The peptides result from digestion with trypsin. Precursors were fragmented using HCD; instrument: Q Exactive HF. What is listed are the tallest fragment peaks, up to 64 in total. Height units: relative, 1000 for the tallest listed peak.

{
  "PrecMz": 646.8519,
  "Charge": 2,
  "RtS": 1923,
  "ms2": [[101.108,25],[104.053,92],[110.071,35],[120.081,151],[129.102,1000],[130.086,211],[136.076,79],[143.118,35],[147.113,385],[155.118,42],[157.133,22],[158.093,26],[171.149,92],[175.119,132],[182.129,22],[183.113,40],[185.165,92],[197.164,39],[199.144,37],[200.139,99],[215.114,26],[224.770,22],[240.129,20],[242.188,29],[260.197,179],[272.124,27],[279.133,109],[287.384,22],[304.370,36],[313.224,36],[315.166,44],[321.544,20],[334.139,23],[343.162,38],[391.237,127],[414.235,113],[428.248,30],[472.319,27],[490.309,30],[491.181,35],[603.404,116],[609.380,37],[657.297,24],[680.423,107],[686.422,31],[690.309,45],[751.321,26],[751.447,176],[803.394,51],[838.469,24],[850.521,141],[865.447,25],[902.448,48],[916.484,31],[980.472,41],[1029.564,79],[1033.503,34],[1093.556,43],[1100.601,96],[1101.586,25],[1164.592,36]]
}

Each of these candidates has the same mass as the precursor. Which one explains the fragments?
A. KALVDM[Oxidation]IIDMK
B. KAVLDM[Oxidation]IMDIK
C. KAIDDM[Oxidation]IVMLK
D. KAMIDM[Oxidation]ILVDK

Option C.

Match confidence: 99%
Matched peaks: 147.113 is y1; 260.197 is y2; 391.237 is y3; 490.309 is y4; 865.447 is y7; 980.472 is y8; 1093.556 is y9; 1164.592 is y10; 200.139 is b2; 313.224 is b3; 428.248 is b4; 690.309 is b6; 803.394 is b7; 902.448 is b8; 1033.503 is b9; 129.102 is y1-H2O; 130.086 is y1-NH3; 686.422 is y6-CH4SO; 916.484 is y8-CH4SO; 1029.564 is y9-CH4SO; 1100.601 is y10-CH4SO; 182.129 is b2-H2O; 183.113 is b2-NH3; 838.469 is b8-CH4SO; 101.108 is a1; 491.181 is IDDM[Oxidation] internal; 104.053 is imm M